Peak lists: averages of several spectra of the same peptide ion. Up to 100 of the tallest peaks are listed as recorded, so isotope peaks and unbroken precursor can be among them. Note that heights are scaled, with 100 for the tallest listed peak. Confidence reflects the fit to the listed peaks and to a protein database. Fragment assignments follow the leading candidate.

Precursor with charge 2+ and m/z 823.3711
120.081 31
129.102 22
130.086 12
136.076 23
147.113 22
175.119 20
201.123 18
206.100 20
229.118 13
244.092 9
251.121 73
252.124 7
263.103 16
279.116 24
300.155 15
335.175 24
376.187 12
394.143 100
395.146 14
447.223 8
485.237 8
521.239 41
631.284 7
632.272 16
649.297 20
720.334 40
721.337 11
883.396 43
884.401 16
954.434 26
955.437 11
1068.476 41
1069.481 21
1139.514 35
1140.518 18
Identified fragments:
m/z 147.113: y1+ +K
m/z 335.175: y3+ +GM
m/z 521.239: y5+ +GE
m/z 649.297: y6+ +Q
m/z 720.334: y7+ +A
m/z 883.396: y8+ +Y
m/z 954.434: y9+ +A
m/z 1068.476: y10+ +N
m/z 1139.514: y11+ +A
m/z 279.116: b2+ +MF
m/z 394.143: b3+ +D
m/z 129.102: y1-H2O+
m/z 130.086: y1-NH3+
m/z 631.284: y6-H2O+
m/z 632.272: y6-NH3+
m/z 251.121: a2+
m/z 201.123: int DL-CO
m/z 229.118: int DL
m/z 244.092: int GEG
m/z 263.103: int FD
m/z 300.155: int DLA
m/z 376.187: int FDL
m/z 447.223: int FDLA
m/z 120.081: immonium F
m/z 136.076: immonium Y
m/z 252.124: a2+ isotope
m/z 395.146: b3+ isotope
m/z 721.337: y7+ isotope
m/z 884.401: y8+ isotope
m/z 955.437: y9+ isotope
m/z 1069.481: y10+ isotope
m/z 1140.518: y11+ isotope
Candidates, best first:
  MFDLANAYAQGEGMK (0.99)
PTMs: none
Formula: C71H108N18O23S2
Calculated monoisotopic mass: 1644.7276 Da
Matched intensity: 94%
Taxon: Escherichia coli
Order not shown by the fragments: M1-F2, G11-E12, G13-M14

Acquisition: The sample material stems from Escherichia coli. Ions fragmented via HCD.